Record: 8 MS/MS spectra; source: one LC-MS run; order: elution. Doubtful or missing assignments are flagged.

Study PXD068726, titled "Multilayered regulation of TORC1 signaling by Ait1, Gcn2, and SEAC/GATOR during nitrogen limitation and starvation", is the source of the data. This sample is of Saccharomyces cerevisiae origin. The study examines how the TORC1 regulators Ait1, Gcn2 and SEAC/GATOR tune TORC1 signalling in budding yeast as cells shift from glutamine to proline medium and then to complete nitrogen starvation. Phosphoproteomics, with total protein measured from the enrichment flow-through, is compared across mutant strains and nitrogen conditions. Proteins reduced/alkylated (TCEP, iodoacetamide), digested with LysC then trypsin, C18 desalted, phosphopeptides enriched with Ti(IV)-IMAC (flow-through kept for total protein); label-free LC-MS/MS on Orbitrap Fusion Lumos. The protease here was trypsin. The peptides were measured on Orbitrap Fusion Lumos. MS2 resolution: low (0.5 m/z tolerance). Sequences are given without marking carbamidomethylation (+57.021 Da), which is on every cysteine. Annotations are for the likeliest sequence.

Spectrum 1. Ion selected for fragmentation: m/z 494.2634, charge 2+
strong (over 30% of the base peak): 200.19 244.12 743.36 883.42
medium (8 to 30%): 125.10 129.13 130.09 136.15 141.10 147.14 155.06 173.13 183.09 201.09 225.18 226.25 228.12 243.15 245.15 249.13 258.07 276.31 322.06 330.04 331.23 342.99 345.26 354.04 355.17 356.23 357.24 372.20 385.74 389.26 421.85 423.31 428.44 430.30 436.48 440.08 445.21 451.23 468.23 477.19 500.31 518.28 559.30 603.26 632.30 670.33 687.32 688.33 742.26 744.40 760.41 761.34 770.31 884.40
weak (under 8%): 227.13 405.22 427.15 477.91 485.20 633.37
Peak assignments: 147.14 (y1+ +K), 276.31 (y2+ +E), 389.26 (y3+ +L), 518.28 (y4+ +E), 632.30 (y5+ +N), 760.41 (y6+ +Q), 228.12 (b2+ +NL), 356.23 (b3+ +Q), 129.13 (y1-H2O+), 500.31 (y4-H2O+), 743.36 (y6-NH3+), 200.19 (a2+), 485.20 (p-H2O++), 633.37 (y5+ isotope), 744.40 (y6-NH3+ isotope), 761.34 (y6+ isotope)
Ranked matches:
1) NLQNELEK, 0.95
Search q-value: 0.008

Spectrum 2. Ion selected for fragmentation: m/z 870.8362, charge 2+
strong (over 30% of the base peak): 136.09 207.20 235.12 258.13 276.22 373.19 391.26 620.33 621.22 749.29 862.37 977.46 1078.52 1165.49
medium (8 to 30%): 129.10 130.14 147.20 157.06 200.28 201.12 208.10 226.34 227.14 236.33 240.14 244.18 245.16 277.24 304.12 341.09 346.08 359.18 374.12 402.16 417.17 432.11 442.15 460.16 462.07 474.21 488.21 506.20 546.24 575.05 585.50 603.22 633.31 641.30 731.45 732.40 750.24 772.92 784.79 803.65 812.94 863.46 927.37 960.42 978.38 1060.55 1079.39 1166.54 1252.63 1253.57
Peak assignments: 147.20 (y1+ +K), 276.22 (y2+ +E), 391.26 (y3+ +D), 506.20 (y4+ +D), 620.33 (y5+ +N), 749.29 (y6+ +E), 977.46 (y8+ +DI), 1078.52 (y9+ +T), 1165.49 (y10+ +S), 235.12 (b2+ +YA), 402.16 (b3+ +S(+79.97)), 129.10 (y1-H2O+), 130.14 (y1-NH3+), 373.19 (y3-H2O+), 488.21 (y4-H2O+), 960.42 (y8-NH3+), 304.12 (b3-H3PO4+), 207.20 (a2+), 1252.63 (y11+ or b12-H3PO4+), 750.24 (y6+ isotope), 978.38 (y8+ isotope), 1079.39 (y9+ isotope), 1166.54 (y10+ isotope)
Ranked matches:
1) YAS(+79.97)SSSTDIENDDEK, 0.90
2) YASS(+79.97)SSTDIENDDEK, 0.05
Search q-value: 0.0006

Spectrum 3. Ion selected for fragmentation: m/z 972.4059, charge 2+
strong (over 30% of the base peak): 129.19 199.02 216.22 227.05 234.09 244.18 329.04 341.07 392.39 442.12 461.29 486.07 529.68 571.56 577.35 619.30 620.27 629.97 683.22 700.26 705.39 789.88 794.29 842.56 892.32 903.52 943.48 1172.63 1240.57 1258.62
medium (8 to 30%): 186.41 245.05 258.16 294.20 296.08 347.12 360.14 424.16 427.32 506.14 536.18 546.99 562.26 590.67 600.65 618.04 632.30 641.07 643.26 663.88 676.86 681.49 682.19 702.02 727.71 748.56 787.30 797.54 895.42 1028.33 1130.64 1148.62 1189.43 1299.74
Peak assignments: 234.09 (y2+ +SK), 347.12 (y3+ +L), 461.29 (y4+ +N), 562.26 (y5+ +T), 903.52 (y8+ +INN), 244.18 (b2+ +NE), 129.19 (y1-H2O+), 1130.64 (y10-NH3+), 227.05 (b2-NH3+), 341.07 (b3-H2O+), 442.12 (b4-H3PO4+), 943.48 (b8-H3PO4+), 216.22 (a2+), 641.07 (a5+)
Ranked matches:
1) NEDT(+79.97)EQEDINNTNLSK, 0.95
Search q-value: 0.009

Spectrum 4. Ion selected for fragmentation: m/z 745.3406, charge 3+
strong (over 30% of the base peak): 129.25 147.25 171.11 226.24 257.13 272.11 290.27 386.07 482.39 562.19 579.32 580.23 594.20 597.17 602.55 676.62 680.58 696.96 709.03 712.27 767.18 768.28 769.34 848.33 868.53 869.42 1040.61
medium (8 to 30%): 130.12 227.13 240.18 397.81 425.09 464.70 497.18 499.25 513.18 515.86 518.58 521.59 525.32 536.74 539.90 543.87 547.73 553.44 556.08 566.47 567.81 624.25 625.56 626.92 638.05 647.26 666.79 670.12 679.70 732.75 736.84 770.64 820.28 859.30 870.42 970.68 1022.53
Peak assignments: 272.11 (y2+ +PR), 482.39 (y4+ +PL), 579.32 (y5+ +P), 290.27 (y5++), 680.58 (y6+ +T), 868.53 (y8+ +TS), 1040.61 (y10+ +AT), 562.19 (b10++), 647.26 (b5-H2O+), 768.28 (b7-H3PO4+), 513.18 (b10-H3PO4++), 553.44 (b10-H2O++), 624.25 (b12-H2O++), 769.34 (b7-H3PO4+ isotope)
Ranked matches:
1) S(+79.97)S(+79.97)SSRNSVSAAATTSTPPLPR, 0.20
2) S(+79.97)SSS(+79.97)RNSVSAAATTSTPPLPR, 0.15
3) SS(+79.97)S(+79.97)SRNSVSAAATTSTPPLPR, 0.15
4) S(+79.97)SS(+79.97)SRNSVSAAATTSTPPLPR, 0.15

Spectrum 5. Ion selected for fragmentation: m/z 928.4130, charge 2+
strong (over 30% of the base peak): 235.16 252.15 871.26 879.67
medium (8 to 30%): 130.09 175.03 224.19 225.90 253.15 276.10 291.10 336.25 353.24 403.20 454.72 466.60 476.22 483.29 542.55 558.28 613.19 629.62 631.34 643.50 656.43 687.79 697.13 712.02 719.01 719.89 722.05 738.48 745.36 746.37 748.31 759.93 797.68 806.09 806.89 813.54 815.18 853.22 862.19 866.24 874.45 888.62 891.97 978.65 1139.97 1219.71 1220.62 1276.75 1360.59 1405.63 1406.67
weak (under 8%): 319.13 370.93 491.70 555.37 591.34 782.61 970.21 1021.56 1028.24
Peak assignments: 276.10 (y2+ +EK), 476.22 (y4+ +EA), 745.36 (y6+ +RI), 874.45 (y7+ +E), 1021.56 (y8+ +F), 871.26 (y13++), 252.15 (b2+ +NH), 353.24 (b3+ +T), 491.70 (b7++), 130.09 (y1-NH3+), 1219.71 (y10-H3PO4+), 1405.63 (y11-H3PO4+), 235.16 (b2-NH3+), 336.25 (b3-NH3+), 224.19 (a2+), 879.67 (p-H3PO4++), 1406.67 (y11-H3PO4+ isotope)
Ranked matches:
1) NHTWS(+79.97)EFERIEAEK, 0.95

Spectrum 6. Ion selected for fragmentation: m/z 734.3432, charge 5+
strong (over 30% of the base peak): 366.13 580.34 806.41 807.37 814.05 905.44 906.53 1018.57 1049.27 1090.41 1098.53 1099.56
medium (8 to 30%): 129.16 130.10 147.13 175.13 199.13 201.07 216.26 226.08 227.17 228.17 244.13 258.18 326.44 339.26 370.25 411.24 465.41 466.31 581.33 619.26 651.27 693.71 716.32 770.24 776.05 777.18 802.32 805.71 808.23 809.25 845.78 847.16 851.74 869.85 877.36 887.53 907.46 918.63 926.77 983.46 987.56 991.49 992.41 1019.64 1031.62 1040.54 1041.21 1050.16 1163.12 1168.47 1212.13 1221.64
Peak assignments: 147.13 (y1+ +K), 651.27 (y15+++), 1040.54 (y16++ +E), 1212.13 (y19++ +EVD), 366.13 (b3+ +DLH), 465.41 (b4+ +V), 580.34 (b5+ +D), 339.26 (b6++ +P), 806.41 (b7+ +E), 905.44 (b8+ +V), 1018.57 (b9+ +L), 129.16 (y1-H2O+), 258.18 (y2-H2O+), 370.25 (y6-H3PO4++), 983.46 (y8-H3PO4+), 1031.62 (y16-H2O++), 1049.27 (y17-H3PO4++), 1163.12 (y19-H3PO4++), 814.05 (y20-H3PO4+++), 887.53 (b8-H2O+), 201.07 (a2+), 581.33 (b5+ isotope), 807.37 (b7+ isotope), 906.53 (b8+ isotope), 1019.64 (b9+ isotope)
Ranked matches:
1) DLHVDPEVLLNEVDENEERQVNEDRHS(+79.97)TEK, 0.60
2) DLHVDPEVLLNEVDENEERQVNEDRHST(+79.97)EK, 0.40

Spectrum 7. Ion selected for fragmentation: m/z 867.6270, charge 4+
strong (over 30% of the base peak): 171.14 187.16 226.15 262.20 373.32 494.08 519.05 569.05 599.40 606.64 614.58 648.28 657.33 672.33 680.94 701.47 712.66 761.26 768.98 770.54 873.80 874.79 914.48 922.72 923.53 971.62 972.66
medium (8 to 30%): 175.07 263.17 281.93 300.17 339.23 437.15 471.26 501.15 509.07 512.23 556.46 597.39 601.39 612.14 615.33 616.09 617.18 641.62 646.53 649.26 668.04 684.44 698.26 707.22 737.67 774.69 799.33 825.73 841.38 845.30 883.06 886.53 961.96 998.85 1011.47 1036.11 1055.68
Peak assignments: 175.07 (y1+ +R), 262.20 (y2+ +S), 519.05 (y5+ +AAD), 799.33 (y7+ +S(+79.97)L), 680.94 (y17+++), 171.14 (b2+ +IG), 770.54 (b8+), 701.47 (y7-H3PO4+), 971.62 (y17-H3PO4++ or y16++)
Ranked matches:
1) IGDEQAGVVVDDETPPLEQQDS(+79.97)HES(+79.97)LAADSR, 0.45
2) IGDEQAGVVVDDET(+79.97)PPLEQQDSHES(+79.97)LAADSR, 0.35

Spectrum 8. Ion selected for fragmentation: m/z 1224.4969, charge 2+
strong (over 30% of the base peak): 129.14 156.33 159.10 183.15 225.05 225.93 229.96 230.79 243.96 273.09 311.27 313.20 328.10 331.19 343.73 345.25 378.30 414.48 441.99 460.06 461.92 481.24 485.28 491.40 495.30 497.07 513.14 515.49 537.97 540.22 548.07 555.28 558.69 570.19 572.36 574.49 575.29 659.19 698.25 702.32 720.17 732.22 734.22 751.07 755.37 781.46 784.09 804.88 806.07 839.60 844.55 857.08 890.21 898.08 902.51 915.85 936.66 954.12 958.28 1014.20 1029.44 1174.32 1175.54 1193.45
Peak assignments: 331.19 (y3+ +PSK), 229.96 (b2+ +DN), 460.06 (b4+ +DD), 720.17 (b6+ +ME), 485.28 (y5-H3PO4+), 659.19 (y7-H3PO4+)
Ranked matches:
1) DNDDMEIDDLDTELGSSAT(+79.97)PSK, 0.80
2) DNDDMEIDDLDT(+79.97)ELGSSATPSK, 0.10